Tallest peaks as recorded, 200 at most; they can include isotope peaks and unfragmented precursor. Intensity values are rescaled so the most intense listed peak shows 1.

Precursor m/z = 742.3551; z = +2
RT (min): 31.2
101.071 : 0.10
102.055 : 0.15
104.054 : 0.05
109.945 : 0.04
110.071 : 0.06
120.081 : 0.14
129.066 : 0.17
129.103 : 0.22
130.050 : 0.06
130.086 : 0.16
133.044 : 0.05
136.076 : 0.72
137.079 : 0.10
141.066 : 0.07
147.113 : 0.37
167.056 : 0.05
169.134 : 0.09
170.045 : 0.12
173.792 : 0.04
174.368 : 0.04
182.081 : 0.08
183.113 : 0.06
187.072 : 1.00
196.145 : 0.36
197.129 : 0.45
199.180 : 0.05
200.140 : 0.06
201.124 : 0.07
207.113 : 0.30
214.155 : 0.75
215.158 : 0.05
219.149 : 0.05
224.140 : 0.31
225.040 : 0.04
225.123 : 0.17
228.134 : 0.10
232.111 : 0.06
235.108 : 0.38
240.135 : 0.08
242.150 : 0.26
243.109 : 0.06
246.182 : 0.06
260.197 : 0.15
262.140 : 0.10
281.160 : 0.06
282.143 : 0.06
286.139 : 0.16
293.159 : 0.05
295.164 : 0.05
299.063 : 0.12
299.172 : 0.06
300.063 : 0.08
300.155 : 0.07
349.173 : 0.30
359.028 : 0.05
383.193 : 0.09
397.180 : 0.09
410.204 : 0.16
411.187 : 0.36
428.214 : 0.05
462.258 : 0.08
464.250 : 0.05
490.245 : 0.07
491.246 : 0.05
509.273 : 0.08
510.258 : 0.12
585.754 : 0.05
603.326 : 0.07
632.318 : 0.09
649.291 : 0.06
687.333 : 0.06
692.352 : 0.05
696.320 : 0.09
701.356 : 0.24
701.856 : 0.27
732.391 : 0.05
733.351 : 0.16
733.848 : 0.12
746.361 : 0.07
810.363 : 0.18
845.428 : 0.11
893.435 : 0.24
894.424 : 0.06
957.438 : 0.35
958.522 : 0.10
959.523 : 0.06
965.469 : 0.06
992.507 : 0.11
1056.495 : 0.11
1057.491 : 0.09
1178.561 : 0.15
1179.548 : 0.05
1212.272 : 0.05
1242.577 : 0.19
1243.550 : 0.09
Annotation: 147.113 y1+, 262.140 y2+, 349.173 y3+, 462.258 y4+, 696.320 y6+, 810.363 y7+, 957.438 y8+, 1056.495 y9+, 1242.577 y11+, 242.150 b2+, 299.172 b3+, 428.214 b4+, 129.103 y1-H2O+, 130.086 y1-NH3+, 397.180 y7-NH3++, 893.435 y8-CH4SO+, 992.507 y9-CH4SO+, 224.140 b2-H2O+, 225.123 b2-NH3+, 281.160 b3-H2O+, 282.143 b3-NH3+, 410.204 b4-H2O+, 411.187 b4-NH3+, 509.273 b5-H2O+, 510.258 b5-NH3+, 101.071 a1+, 214.155 a2+, 733.351 precursor-H2O++, 286.139 internal GEV, 300.155 internal LGE, 102.055 immonium E, 104.054 immonium M, 120.081 immonium F, 215.158 a2+ iso1, 733.848 precursor-H2O++ iso1, 1057.491 y9+ iso1
Proposed peptides:
  QLGEVFNSM[Oxidation]ISDK (confidence 99%)
Modified residues: oxidation on M9 | Molecular formula: C63H102N16O23S | Theoretical neutral mass: 1482.7024 Da | Protein match: C3/C5 convertase (si:ch1073-280e3.1, A0A1S3NRD5) | Species: Salmo salar | Precursor neutral mass: 1482.696 Da | Order not shown by the fragments: Q1-L2, S8-M9

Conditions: Sample species: Salmo salar. Conditions of this sample: material: blood serum. Enzyme: trypsin. MS2 spectra: HCD, acquired on Q Exactive.